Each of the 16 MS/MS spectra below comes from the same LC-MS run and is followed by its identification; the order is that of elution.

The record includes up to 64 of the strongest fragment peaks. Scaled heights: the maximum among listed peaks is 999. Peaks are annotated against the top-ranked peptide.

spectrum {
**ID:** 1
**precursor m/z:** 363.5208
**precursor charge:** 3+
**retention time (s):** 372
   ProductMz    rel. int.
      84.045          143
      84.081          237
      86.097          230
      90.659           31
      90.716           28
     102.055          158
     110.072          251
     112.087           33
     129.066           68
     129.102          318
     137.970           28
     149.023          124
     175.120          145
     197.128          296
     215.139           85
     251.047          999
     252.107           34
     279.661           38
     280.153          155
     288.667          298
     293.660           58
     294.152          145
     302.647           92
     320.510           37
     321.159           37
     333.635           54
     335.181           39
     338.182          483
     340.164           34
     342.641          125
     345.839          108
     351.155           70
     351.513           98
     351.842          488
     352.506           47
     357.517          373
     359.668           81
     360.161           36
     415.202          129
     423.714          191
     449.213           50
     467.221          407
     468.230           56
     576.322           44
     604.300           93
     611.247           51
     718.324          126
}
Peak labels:
175.120 → y1
338.182 → y2
467.221 → y3
302.647 → y4++
718.324 → y5
359.668 → y5++
423.714 → y6++
321.159 → y2-NH3
449.213 → y3-H2O
351.155 → y5-NH3++
415.202 → y6-NH3++
102.055 → a1
215.139 → a2
357.517 → precursor-H2O+++
252.107 → int(NH)
84.045 → imm E-H2O
84.081 → imm K-NH3
86.097 → imm L/I
110.072 → imm H
112.087 → imm R-NH3
Suggested sequence: EIKNHEYR
Estimated confidence: 99%
Calculated monoisotopic mass: 1087.5411 Da; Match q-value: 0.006

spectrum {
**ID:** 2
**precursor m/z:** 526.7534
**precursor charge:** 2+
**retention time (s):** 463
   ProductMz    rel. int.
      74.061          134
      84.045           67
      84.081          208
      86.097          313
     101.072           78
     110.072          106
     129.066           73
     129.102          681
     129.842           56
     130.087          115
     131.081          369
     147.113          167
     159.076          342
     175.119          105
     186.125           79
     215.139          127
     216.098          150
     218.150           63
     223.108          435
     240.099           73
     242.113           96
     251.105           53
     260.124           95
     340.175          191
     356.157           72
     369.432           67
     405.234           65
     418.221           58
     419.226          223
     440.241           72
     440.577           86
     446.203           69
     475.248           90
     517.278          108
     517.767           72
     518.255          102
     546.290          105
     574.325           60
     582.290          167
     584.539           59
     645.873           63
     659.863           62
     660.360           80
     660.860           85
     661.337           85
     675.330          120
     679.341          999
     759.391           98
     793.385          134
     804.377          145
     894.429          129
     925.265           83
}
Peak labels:
147.113 → y1
419.226 → y4
582.290 → y5
679.341 → y6
340.175 → y6++
793.385 → y7
894.429 → y8
159.076 → b2
260.124 → b3
129.102 → y1-H2O
130.087 → y1-NH3
661.337 → y6-H2O
242.113 → b3-H2O
356.157 → b4-H2O
131.081 → a2
216.098 → int(TN)
446.203 → int(PYGQ)
74.061 → imm T
84.045 → imm Q-NH3
84.081 → imm K-NH3
101.072 → imm Q
Suggested sequence: SATNPYGQSK
Estimated confidence: 99%
Calculated monoisotopic mass: 1051.4934 Da; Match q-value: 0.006

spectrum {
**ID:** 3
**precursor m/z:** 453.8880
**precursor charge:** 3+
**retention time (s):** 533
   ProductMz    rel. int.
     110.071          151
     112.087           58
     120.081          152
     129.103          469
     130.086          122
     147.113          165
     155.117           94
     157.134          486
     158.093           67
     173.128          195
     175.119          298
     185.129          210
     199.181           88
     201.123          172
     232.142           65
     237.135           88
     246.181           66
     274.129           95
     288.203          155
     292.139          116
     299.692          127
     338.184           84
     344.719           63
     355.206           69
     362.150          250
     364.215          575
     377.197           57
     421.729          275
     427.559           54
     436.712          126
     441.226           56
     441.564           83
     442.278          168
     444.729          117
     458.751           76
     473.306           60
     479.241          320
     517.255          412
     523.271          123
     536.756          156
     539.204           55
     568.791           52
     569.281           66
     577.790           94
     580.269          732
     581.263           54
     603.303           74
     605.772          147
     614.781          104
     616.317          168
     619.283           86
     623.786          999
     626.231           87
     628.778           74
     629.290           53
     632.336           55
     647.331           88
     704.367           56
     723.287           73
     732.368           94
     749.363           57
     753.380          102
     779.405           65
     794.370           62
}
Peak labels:
175.119 → y1
232.142 → y2
442.278 → y4
299.692 → y5++
364.215 → y6++
421.729 → y7++
479.241 → y8++
536.756 → y9++
580.269 → y10++
623.786 → y11++
201.123 → b2
158.093 → y1-NH3
355.206 → y6-H2O++
614.781 → y11-H2O++
173.128 → a2
112.087 → imm R-NH3
Suggested sequence: LSSDDDERPIGR
Estimated confidence: 99%
Calculated monoisotopic mass: 1358.6426 Da; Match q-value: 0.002

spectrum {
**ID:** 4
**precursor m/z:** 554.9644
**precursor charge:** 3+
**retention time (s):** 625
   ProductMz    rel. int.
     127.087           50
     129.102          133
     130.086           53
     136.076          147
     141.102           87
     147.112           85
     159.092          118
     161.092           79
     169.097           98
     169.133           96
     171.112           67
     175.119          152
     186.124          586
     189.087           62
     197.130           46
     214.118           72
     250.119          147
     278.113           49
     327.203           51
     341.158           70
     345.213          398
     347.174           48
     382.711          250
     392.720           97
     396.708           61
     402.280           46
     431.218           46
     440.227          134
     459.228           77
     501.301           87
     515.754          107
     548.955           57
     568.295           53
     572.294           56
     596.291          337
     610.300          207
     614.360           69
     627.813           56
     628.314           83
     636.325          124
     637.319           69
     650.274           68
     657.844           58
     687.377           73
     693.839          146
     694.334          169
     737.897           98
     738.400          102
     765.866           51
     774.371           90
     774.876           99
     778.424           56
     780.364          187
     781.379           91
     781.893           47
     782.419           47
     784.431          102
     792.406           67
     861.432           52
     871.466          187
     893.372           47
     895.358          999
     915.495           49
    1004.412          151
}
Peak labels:
147.112 → y1
345.213 → y3
501.301 → y5
687.377 → y6
784.431 → y7
392.720 → y7++
871.466 → y8
737.897 → y14++
189.087 → b2
459.228 → b5
596.291 → b6
347.174 → b7++
792.406 → b8
396.708 → b8++
440.227 → b9++
610.300 → b12++
129.102 → y1-H2O
130.086 → y1-NH3
327.203 → y3-H2O
861.432 → b9-H2O
431.218 → b9-H2O++
161.092 → a2
568.295 → a6
548.955 → precursor-H2O+++
341.158 → int(PWG)
159.092 → imm W
738.400 → y14++ iso1
Suggested sequence: TSGGRHPVSPWGVPTK
Estimated confidence: 99%
Calculated monoisotopic mass: 1661.8638 Da; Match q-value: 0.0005

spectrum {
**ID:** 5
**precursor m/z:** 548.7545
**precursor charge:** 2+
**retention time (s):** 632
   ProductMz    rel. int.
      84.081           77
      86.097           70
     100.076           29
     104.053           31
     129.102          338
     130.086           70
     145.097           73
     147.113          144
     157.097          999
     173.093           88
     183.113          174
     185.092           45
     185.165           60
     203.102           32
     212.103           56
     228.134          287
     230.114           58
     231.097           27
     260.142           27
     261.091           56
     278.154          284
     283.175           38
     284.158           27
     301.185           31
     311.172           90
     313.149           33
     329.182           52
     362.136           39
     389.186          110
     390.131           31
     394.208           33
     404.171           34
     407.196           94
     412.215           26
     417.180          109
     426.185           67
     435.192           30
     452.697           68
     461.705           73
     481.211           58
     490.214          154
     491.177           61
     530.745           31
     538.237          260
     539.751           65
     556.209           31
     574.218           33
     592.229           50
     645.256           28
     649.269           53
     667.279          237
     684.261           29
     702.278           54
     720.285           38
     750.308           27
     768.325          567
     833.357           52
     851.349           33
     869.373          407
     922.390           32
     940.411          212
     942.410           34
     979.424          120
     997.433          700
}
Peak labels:
147.113 → y1
278.154 → y2
407.196 → y3
538.237 → y4
667.279 → y5
768.325 → y6
869.373 → y7
435.192 → y7++
940.411 → y8
997.433 → y9
157.097 → b2
228.134 → b3
329.182 → b4
130.086 → y1-NH3
260.142 → y2-H2O
389.186 → y3-H2O
649.269 → y5-H2O
426.185 → y7-H2O++
461.705 → y8-H2O++
979.424 → y9-H2O
490.214 → y9-H2O++
311.172 → b4-H2O
412.215 → b5-H2O
129.102 → a2
301.185 → a4
539.751 → precursor-H2O++
145.097 → int(AT-CO)
173.093 → int(AT)
185.092 → int(TT-H2O)
203.102 → int(TT)
212.103 → int(GAT-H2O)
230.114 → int(GAT)
231.097 → int(TE)
261.091 → int(EM)
362.136 → int(TEM)
390.131 → int(EME)
491.177 → int(TEME)
84.081 → imm K-NH3
104.053 → imm M
Suggested sequence: VGATTEMEMK
Estimated confidence: 99%
Calculated monoisotopic mass: 1095.4940 Da; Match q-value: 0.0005

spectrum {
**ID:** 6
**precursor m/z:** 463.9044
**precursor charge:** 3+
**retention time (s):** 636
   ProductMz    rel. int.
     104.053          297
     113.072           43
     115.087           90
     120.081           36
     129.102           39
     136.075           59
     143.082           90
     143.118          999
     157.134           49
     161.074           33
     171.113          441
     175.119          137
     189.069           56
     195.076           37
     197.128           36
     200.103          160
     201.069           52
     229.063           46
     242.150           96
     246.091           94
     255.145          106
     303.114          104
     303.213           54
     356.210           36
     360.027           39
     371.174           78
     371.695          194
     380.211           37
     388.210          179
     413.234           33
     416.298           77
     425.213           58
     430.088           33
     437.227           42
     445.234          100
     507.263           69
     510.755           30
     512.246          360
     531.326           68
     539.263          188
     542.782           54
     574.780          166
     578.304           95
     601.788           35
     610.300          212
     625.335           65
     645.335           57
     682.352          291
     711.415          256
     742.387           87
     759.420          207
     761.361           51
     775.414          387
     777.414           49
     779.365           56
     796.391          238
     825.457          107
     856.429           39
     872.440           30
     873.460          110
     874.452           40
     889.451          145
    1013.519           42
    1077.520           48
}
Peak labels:
175.119 → y1
303.213 → y2
416.298 → y3
531.326 → y4
775.414 → y6
388.210 → y6++
889.451 → y7
445.234 → y7++
510.755 → y8++
1077.520 → y9
539.263 → y9++
574.780 → y10++
610.300 → y11++
171.113 → b2
242.150 → b3
711.415 → y6-CH4SO
356.210 → y6-CH4SO++
825.457 → y7-CH4SO
413.234 → y7-CH4SO++
1013.519 → y9-CH4SO
507.263 → y9-CH4SO++
542.782 → y10-CH4SO++
578.304 → y11-CH4SO++
601.788 → y11-NH3++
143.118 → a2
115.087 → int(AA-CO)
143.082 → int(AA)
161.074 → int(GM-CO)
189.069 → int(GM)
200.103 → int(AAG)
246.091 → int(MN)
303.114 → int(GMN)
104.053 → imm M
Suggested sequence: AVAAGMNPM(ox)DLKR
Estimated confidence: 85%
Other possibilities: AVAAGM(ox)NPMDLKR [10%]
Calculated monoisotopic mass: 1388.6904 Da; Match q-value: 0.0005

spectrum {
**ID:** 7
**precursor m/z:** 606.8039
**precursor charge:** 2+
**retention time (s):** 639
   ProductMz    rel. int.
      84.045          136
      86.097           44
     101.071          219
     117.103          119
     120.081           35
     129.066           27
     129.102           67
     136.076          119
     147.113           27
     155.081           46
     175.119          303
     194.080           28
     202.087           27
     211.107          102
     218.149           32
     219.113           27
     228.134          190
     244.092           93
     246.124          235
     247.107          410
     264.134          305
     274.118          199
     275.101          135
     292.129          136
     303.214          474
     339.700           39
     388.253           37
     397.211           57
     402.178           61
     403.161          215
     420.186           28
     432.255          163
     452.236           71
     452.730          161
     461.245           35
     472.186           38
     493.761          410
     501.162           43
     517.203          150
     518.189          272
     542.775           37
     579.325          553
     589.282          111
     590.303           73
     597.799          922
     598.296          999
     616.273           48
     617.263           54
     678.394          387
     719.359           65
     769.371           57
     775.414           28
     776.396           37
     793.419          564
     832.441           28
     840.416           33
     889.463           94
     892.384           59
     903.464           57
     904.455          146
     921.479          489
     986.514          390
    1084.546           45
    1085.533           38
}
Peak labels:
175.119 → y1
303.214 → y2
432.255 → y3
579.325 → y4
678.394 → y5
339.700 → y5++
793.419 → y6
397.211 → y6++
921.479 → y7
461.245 → y7++
1084.546 → y8
542.775 → y8++
292.129 → b2
420.186 → b3
775.414 → y6-H2O
776.396 → y6-NH3
903.464 → y7-H2O
904.455 → y7-NH3
452.236 → y7-H2O++
452.730 → y7-NH3++
274.118 → b2-H2O
275.101 → b2-NH3
402.178 → b3-H2O
403.161 → b3-NH3
517.203 → b4-H2O
518.189 → b4-NH3
616.273 → b5-H2O
892.384 → b7-H2O
101.071 → a1
264.134 → a2
597.799 → precursor-H2O++
598.296 → precursor-NH3++
244.092 → int(QD)
84.045 → imm E-H2O
120.081 → imm F
136.076 → imm Y
Suggested sequence: QYQDVFEKR
Estimated confidence: 99%
Calculated monoisotopic mass: 1211.5935 Da; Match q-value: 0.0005

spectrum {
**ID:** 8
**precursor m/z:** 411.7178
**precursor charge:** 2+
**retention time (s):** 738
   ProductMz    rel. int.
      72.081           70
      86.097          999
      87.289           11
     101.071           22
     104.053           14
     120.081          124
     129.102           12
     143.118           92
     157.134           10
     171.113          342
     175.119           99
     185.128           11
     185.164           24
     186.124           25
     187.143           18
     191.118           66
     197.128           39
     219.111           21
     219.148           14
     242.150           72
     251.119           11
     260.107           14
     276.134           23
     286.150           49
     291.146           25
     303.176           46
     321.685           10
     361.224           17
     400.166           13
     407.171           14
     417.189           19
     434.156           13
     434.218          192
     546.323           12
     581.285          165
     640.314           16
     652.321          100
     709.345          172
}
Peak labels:
175.119 → y1
303.176 → y2
434.218 → y3
581.285 → y4
291.146 → y4++
652.321 → y5
171.113 → b2
242.150 → b3
286.150 → y2-NH3
417.189 → y3-NH3
143.118 → a2
191.118 → int(AF-CO)
219.111 → int(AF)
260.107 → int(MQ)
407.171 → int(FMQ)
72.081 → imm V
101.071 → imm Q
104.053 → imm M
120.081 → imm F
Suggested sequence: VAAFMQR
Estimated confidence: 95%
Calculated monoisotopic mass: 821.4218 Da; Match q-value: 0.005

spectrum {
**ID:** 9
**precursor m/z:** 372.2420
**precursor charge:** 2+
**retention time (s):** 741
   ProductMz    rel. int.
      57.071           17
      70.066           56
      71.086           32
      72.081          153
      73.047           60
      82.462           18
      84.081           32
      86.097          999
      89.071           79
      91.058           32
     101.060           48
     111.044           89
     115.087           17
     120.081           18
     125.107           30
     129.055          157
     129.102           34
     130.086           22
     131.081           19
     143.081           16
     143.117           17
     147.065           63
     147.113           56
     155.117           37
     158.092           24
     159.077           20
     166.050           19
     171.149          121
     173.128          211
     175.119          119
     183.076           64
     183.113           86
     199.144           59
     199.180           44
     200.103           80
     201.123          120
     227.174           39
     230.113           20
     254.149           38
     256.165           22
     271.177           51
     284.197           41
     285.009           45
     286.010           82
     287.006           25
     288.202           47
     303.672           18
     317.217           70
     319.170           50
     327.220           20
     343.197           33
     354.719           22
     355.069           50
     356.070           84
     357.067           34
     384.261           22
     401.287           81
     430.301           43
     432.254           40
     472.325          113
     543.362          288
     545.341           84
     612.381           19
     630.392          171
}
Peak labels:
175.119 → y1
288.202 → y2
401.287 → y3
472.325 → y4
543.362 → y5
630.392 → y6
201.123 → b2
343.197 → b4
158.092 → y1-NH3
271.177 → y2-NH3
384.261 → y3-NH3
612.381 → y6-H2O
183.113 → b2-H2O
254.149 → b3-H2O
173.128 → a2
115.087 → int(AA-CO)
131.081 → int(SA-CO)
143.081 → int(AA)
159.077 → int(SA)
199.180 → int(LI-CO)
227.174 → int(LI)
230.113 → int(SAA)
256.165 → int(AAL)
86.097 → imm L/I
Suggested sequence: LSAALIR
Estimated confidence: 98%
Calculated monoisotopic mass: 742.4701 Da; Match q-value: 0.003

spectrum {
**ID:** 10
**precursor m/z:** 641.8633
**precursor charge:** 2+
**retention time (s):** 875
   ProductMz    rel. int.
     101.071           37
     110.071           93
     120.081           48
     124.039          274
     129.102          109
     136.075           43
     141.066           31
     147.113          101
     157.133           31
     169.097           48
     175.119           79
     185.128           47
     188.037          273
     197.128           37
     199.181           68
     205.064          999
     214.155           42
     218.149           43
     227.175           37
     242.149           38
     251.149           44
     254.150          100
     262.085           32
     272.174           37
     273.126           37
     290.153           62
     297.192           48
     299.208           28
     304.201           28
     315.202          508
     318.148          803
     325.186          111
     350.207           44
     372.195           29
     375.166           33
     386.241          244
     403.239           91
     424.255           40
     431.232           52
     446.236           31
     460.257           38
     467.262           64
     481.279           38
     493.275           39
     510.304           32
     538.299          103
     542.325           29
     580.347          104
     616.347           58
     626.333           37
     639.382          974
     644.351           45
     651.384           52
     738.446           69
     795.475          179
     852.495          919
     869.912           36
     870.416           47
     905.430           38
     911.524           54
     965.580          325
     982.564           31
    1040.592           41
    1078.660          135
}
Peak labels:
147.113 → y1
218.149 → y2
315.202 → y3
386.241 → y4
542.325 → y6
639.382 → y7
738.446 → y8
795.475 → y9
852.495 → y10
965.580 → y11
1078.660 → y12
205.064 → b2
318.148 → b3
431.232 → b4
644.351 → b7
129.102 → y1-H2O
297.192 → y3-H2O
141.066 → b2-CH4SO
254.150 → b3-CH4SO
424.255 → b5-CH4SO
481.279 → b6-CH4SO
580.347 → b7-CH4SO
626.333 → b7-H2O
290.153 → a3
403.239 → a4
616.347 → a7
169.097 → int(AP)
197.128 → int(VP)
199.181 → int(LL-CO)
227.175 → int(LL)
325.186 → int(PGVA)
493.275 → int(PGVAPA)
Suggested sequence: GM(ox)LLGGVPGVAPAK
Estimated confidence: 99%
Calculated monoisotopic mass: 1281.7115 Da; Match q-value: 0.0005

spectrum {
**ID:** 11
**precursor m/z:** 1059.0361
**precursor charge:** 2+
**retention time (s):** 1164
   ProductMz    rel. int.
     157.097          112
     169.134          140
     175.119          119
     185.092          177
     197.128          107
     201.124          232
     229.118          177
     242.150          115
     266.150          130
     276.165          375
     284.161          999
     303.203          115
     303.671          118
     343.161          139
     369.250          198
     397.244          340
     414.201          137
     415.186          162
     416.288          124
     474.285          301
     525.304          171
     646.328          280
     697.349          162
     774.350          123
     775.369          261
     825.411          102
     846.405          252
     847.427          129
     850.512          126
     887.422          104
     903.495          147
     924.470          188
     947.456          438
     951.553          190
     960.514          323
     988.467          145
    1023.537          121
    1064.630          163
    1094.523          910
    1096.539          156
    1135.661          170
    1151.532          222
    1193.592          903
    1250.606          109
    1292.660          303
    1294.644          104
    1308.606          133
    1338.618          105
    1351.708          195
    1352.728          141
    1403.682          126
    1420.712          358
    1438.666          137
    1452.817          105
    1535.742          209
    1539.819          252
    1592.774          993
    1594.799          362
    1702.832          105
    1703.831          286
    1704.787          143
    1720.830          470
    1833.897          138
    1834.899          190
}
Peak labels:
303.203 → y3
416.288 → y4
850.512 → y8
951.553 → y9
1064.630 → y10
1135.661 → y11
1452.817 → y14
1539.819 → y15
1023.537 → y19++
415.186 → b4
Suggested sequence: ADIDYSTSEALTTYGIIGVK
Estimated confidence: 90%
Calculated monoisotopic mass: 2116.0576 Da; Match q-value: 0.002

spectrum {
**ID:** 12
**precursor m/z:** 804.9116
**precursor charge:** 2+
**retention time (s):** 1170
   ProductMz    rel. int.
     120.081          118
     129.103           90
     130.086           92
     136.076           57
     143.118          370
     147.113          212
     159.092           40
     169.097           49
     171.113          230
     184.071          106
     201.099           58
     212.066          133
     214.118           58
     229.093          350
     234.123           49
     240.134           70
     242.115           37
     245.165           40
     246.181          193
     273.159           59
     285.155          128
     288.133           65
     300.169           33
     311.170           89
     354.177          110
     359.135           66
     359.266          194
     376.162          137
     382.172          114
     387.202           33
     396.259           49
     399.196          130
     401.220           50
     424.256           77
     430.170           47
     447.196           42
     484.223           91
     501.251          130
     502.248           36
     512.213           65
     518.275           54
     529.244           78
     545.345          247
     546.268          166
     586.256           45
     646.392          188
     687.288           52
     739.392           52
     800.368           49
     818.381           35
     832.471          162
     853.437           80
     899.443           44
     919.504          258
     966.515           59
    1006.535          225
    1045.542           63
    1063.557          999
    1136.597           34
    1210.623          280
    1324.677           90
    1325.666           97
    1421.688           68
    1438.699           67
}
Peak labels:
147.113 → y1
246.181 → y2
359.266 → y3
545.345 → y4
646.392 → y5
832.471 → y6
919.504 → y7
1006.535 → y8
1063.557 → y9
1210.623 → y10
1324.677 → y11
1438.699 → y12
171.113 → b2
285.155 → b3
399.196 → b4
546.268 → b5
129.103 → y1-H2O
130.086 → y1-NH3
1045.542 → y9-H2O
1421.688 → y12-NH3
382.172 → b4-NH3
529.244 → b5-NH3
586.256 → b6-NH3
143.118 → a2
518.275 → a5
201.099 → int(NN-CO)
214.118 → int(VN)
229.093 → int(NN)
288.133 → int(WT)
300.169 → int(WL)
376.162 → int(NNF)
401.220 → int(TWL)
120.081 → imm F
159.092 → imm W
Suggested sequence: AVNNFGSSWTWLVK
Estimated confidence: 99%
Calculated monoisotopic mass: 1607.8096 Da; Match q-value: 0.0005

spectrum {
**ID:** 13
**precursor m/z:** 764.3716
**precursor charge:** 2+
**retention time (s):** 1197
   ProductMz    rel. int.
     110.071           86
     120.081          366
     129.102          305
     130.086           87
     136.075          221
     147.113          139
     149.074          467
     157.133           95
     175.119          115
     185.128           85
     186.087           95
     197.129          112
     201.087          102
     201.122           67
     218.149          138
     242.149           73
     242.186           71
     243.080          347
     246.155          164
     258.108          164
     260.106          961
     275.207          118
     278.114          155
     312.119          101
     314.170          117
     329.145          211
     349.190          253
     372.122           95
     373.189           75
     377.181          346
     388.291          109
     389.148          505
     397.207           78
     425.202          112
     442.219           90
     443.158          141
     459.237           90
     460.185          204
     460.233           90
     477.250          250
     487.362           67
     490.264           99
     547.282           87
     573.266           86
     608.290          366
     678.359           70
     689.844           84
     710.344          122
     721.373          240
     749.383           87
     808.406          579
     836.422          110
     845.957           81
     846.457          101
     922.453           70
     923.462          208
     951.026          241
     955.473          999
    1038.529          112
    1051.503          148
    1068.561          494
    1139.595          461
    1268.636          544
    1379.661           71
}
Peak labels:
147.113 → y1
218.149 → y2
349.190 → y3
477.250 → y4
608.290 → y5
721.373 → y6
808.406 → y7
955.473 → y8
1068.561 → y9
1139.595 → y10
1268.636 → y11
260.106 → b2
389.148 → b3
460.185 → b4
573.266 → b5
1051.503 → b9
129.102 → y1-H2O
130.086 → y1-NH3
201.122 → y2-NH3
459.237 → y4-H2O
1379.661 → y12-NH3
689.844 → y12-H2O++
243.080 → b2-NH3
372.122 → b3-NH3
443.158 → b4-NH3
157.133 → int(AL-CO)
185.128 → int(AL)
201.087 → int(EA)
258.108 → int(QE)
314.170 → int(EAL)
329.145 → int(QEA)
373.189 → int(LMQ)
120.081 → imm F
Suggested sequence: MQEALFSLMQMAK
Estimated confidence: 99%
Calculated monoisotopic mass: 1526.7295 Da; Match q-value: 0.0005

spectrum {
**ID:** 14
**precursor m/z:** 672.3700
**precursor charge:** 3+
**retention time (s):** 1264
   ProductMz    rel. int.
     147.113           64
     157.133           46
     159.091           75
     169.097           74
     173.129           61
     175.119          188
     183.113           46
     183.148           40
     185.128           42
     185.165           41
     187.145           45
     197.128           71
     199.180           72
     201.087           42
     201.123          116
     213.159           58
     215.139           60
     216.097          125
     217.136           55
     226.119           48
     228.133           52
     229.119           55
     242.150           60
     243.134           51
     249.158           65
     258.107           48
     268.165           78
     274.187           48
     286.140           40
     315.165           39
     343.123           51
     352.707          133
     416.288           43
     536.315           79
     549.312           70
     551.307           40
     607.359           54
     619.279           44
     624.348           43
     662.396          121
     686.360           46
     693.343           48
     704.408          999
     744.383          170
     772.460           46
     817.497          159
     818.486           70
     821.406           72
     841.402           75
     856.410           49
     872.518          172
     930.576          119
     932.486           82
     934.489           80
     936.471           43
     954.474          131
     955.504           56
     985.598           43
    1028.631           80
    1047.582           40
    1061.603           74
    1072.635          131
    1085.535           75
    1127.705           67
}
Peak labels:
175.119 → y1
536.315 → y4
607.359 → y5
704.408 → y6
352.707 → y6++
817.497 → y7
930.576 → y8
1061.603 → y9
841.402 → b9
954.474 → b10
1085.535 → b11
936.471 → b10-H2O
268.165 → int(PAV)
286.140 → int(DGI)
Suggested sequence: AAEQIGVDGIMLLPAVVYR
Estimated confidence: 90%
Calculated monoisotopic mass: 2014.0921 Da; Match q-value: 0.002

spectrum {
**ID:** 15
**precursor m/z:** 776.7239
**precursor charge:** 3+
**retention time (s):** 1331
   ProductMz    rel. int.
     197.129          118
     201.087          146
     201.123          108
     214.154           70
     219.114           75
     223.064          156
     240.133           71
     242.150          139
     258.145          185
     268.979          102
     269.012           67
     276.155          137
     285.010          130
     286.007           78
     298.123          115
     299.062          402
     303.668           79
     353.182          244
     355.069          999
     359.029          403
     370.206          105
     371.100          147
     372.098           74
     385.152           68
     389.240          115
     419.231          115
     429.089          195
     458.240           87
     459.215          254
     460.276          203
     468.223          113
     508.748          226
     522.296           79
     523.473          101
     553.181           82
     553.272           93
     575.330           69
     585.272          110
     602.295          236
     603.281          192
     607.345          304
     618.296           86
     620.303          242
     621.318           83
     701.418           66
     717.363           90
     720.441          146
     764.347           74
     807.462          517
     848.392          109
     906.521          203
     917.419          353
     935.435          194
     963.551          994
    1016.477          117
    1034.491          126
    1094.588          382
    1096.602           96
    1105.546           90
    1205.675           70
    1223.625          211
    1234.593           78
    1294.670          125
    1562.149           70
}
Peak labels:
276.155 → y2
389.240 → y3
460.276 → y4
607.345 → y5
720.441 → y6
807.462 → y7
906.521 → y8
963.551 → y9
1094.588 → y10
1223.625 → y11
1294.670 → y12
242.150 → b2
370.206 → b3
620.303 → b5
717.363 → b6
848.392 → b7
935.435 → b8
1034.491 → b9
1105.546 → b10
1234.593 → b11
258.145 → y2-H2O
353.182 → b3-NH3
602.295 → b5-H2O
603.281 → b5-NH3
917.419 → b8-H2O
1016.477 → b9-H2O
214.154 → a2
201.087 → int(AE)
201.123 → int(SI)
219.114 → int(FA)
419.231 → int(SIFA)
Suggested sequence: QLQYSPMSVAEMGVSIFAIEK
Estimated confidence: 99%
Calculated monoisotopic mass: 2327.1541 Da; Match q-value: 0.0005

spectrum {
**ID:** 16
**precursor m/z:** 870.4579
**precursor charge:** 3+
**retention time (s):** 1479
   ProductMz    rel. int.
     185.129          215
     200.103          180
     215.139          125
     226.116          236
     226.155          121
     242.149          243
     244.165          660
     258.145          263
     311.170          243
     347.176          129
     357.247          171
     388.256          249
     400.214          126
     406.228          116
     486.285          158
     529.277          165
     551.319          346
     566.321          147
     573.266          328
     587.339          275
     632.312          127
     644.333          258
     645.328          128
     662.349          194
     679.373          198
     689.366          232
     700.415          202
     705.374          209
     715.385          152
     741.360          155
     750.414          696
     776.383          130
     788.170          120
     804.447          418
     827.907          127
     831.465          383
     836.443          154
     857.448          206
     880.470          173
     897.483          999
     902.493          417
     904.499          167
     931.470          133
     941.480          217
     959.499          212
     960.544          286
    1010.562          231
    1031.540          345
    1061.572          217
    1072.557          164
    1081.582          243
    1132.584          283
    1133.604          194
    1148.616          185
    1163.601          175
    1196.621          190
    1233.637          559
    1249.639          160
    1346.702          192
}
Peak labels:
244.165 → y2
357.247 → y3
486.285 → y4
587.339 → y5
700.415 → y6
831.465 → y7
902.493 → y8
1031.540 → y9
1233.637 → y11
1346.702 → y12
400.214 → b4
689.366 → b7
776.383 → b8
1132.584 → b12
226.155 → y2-H2O
529.277 → b5-H2O
857.448 → b9-H2O
258.145 → int(ASV)
Suggested sequence: SALQFAASVGSLMITTEAMITELPK
Estimated confidence: 99%
Calculated monoisotopic mass: 2608.3492 Da; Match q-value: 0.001

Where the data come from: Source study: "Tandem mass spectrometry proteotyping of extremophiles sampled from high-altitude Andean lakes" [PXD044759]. Conditions of this sample: organism: unclassified Chromatiaceae bacterium; strain: isolate SS13; material: cells. Enzyme: trypsin. What were the spectra measured on? Q Exactive HF.